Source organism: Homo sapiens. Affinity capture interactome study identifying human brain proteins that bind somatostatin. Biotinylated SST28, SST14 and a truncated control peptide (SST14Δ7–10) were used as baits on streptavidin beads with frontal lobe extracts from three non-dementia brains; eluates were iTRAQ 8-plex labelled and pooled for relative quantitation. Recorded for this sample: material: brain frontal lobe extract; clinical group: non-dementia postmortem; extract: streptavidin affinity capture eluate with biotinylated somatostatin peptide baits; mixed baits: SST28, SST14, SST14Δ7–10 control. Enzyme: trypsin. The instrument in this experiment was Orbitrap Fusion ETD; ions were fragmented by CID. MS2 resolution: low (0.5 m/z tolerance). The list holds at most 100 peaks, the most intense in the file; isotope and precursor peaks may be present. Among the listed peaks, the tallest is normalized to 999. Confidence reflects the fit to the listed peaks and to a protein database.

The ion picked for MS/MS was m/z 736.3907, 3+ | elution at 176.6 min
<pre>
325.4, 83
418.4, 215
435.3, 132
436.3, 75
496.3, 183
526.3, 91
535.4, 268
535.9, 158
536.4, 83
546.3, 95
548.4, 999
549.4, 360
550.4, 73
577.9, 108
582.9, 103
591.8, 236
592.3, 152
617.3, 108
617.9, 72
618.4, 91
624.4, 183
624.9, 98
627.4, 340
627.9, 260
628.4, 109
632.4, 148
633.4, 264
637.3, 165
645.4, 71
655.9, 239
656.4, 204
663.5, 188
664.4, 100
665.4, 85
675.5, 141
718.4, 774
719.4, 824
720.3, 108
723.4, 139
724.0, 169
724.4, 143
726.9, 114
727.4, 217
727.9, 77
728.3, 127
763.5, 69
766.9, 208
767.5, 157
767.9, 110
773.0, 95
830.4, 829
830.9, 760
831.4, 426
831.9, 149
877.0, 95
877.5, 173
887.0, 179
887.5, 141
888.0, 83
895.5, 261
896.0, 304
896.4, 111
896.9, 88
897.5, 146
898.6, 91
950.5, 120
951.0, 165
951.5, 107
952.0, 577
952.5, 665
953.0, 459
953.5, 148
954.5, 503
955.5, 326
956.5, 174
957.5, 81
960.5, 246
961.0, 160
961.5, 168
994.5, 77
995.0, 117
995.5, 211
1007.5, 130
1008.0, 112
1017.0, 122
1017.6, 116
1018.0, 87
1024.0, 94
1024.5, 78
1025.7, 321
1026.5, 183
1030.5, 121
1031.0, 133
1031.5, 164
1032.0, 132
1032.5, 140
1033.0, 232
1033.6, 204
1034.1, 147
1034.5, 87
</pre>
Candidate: unidentified
Observed mass: 2206.150 Da